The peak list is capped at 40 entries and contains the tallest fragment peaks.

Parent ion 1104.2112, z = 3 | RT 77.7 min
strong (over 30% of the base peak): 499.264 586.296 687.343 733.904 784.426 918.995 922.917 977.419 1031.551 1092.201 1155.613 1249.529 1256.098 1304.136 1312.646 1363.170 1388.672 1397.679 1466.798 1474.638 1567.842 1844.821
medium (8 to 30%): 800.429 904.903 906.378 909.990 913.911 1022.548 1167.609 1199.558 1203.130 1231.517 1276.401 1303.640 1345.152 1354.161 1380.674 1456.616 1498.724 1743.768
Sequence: FGAM(ox)GGGGPSAAGGGTPQPTATPTLNQLLTSPSS(-h2o)AR (0.20); alternatively FGAM(ox)GGGGPSAAGGGTPQPTATPTLNQLLTSPS(-h2o)SAR (0.20)
Peaks accounted for (first sequence): 499.264: y5, 586.296: y6, 687.343: y7, 800.429: y8, 1155.613: y11, 1466.798: y14, 733.904: y14^2, 1567.842: y15, 784.426: y15^2, 918.995: y18^2, 1031.551: y20^2, 1167.609: y24^2, 1203.130: y25^2, 906.378: b11, 977.419: b12, 1249.529: b16, 1474.638: b18, 1743.768: b21, 1844.821: b22, 909.990: y18-18^2, 1022.548: y20-18^2, 1231.517: b16-18

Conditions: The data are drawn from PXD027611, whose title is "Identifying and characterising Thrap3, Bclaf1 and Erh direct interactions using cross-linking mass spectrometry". Derived from Mus musculus. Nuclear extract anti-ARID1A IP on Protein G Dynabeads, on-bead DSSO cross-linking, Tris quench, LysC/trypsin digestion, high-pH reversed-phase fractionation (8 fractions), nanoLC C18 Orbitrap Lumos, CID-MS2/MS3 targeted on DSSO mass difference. Digestion protease: trypsin. Instrument and fragmentation method: Orbitrap Fusion Lumos, CID.